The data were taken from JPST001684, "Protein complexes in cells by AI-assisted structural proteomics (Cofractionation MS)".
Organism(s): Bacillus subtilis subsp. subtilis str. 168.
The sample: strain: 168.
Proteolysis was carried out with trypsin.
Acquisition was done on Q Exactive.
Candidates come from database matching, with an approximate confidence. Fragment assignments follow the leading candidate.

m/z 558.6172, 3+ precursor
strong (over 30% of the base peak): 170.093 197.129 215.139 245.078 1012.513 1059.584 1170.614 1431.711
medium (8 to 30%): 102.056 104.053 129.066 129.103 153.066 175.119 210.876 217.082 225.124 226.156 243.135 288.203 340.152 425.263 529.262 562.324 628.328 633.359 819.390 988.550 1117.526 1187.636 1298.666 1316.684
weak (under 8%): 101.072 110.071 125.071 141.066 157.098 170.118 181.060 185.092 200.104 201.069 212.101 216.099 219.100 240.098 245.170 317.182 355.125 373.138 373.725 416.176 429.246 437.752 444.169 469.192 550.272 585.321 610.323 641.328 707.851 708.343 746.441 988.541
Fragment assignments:
175.119 → y1 +R
288.203 → y2 +L
425.263 → y3 +H
562.324 → y4 +H
633.359 → y5 +A
317.182 → y5++
746.441 → y6 +L
373.725 → y6++
437.752 → y7++ +Q
988.541 → y8 +N
1059.584 → y9 +A
1187.636 → y10 +Q
1316.684 → y11 +E
1431.711 → y12 +D
243.135 → b2 +EL
429.246 → y7-NH3++
1170.614 → y10-NH3
1298.666 → y11-H2O
707.851 → y12-NH3++
225.124 → b2-H2O
340.152 → b3-H2O
469.192 → b4-H2O
102.056 → a1
215.139 → a2
200.104 → int(QA)
217.082 → int(DE-CO)
245.078 → int(DE)
355.125 → int(DEQ-H2O)
373.138 → int(DEQ)
101.072 → Imm-Q
110.071 → Imm-H
Putative IDs:
1. ELDEQANQLAHHLR (99%)
Mass error: +1.0 ppm | Backbone bonds with an ion: 12 of 13 | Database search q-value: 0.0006 | Protein's organism: Bacillus subtilis | Measured neutral mass: 1672.830 Da | Order taken from the database: E1-L2